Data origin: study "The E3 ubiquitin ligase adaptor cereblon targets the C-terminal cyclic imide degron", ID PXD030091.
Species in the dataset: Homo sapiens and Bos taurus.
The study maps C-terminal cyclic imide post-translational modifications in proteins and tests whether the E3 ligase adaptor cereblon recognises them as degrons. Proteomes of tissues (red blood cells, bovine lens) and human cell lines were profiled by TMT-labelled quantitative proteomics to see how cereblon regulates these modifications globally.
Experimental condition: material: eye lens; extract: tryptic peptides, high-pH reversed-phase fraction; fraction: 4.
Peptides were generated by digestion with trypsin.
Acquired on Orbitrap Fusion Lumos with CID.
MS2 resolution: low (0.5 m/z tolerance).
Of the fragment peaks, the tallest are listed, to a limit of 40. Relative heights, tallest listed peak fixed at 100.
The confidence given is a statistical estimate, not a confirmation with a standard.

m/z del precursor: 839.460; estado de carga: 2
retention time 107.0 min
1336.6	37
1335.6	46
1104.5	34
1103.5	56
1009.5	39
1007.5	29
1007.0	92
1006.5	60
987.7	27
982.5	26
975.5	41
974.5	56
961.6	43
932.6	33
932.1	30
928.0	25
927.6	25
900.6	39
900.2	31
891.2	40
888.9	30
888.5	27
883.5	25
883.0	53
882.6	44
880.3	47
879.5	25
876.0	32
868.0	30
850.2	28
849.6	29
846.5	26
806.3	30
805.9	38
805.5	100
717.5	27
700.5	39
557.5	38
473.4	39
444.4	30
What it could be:
1) [+229.1629]-LTIFEQE[-18.0106]NFLGR [long shot]
Neutral mass: 1676.905 Da
Matched peaks: 444.4 -> b2+ | 557.5 -> b3+ | 717.5 -> y6+ | 805.5 -> a5+ | 961.6 -> b6+ | 974.5 -> y8+ | 975.5 -> y8+ isotope | 1335.6 -> y11+ | 1336.6 -> y11+ isotope